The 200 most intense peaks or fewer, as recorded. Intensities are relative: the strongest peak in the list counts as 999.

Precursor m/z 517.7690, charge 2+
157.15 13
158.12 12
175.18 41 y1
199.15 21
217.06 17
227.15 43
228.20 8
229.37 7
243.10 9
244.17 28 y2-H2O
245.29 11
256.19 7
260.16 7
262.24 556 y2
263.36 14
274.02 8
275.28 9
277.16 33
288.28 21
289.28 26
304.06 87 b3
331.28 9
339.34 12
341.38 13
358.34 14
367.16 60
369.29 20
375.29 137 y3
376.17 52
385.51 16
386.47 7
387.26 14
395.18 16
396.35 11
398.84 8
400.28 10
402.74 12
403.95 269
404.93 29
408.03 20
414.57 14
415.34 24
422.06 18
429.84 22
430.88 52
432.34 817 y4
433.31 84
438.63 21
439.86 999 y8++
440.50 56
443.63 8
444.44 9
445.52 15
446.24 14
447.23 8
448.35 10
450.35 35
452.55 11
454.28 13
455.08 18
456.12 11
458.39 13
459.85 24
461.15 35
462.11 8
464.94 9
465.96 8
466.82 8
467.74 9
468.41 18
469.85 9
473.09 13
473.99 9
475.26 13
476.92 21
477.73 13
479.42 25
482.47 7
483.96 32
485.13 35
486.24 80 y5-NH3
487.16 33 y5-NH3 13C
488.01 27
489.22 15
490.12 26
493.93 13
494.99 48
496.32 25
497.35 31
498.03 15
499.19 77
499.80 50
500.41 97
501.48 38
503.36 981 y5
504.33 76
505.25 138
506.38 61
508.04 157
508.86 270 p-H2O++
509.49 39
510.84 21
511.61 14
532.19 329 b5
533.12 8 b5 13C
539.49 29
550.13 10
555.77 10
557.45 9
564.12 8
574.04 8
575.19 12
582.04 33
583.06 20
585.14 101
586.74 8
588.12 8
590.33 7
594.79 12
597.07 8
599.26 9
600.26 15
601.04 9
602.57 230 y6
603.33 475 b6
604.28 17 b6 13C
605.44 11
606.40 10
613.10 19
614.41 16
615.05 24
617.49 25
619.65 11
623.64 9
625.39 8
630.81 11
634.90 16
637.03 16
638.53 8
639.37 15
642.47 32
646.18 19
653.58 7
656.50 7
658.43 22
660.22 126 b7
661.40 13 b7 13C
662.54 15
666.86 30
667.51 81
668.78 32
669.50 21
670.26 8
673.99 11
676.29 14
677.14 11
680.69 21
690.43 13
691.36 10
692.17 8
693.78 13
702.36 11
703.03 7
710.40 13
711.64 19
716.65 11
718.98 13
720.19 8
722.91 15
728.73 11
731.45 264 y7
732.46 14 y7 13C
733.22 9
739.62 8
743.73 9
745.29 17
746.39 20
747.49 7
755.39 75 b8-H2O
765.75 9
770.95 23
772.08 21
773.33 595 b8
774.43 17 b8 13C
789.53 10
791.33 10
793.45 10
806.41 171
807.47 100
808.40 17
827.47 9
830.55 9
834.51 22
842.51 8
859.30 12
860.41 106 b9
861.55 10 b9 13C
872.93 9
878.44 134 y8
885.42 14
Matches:
1. GVM[Oxidation]EVAGISR 99%
Calculated monoisotopic mass: 1033.5226 Da
Intensity explained: 61%
Bond coverage: 8 of 9
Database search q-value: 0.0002
Order not shown by the fragments: G1-V2

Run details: Species listed for the study: Bathymodiolus thermophilus and Bathymodiolus azoricus. Sample conditions: material: gill tissue. Digest: trypsin. The fragment scans are low resolution (about ±0.5 m/z).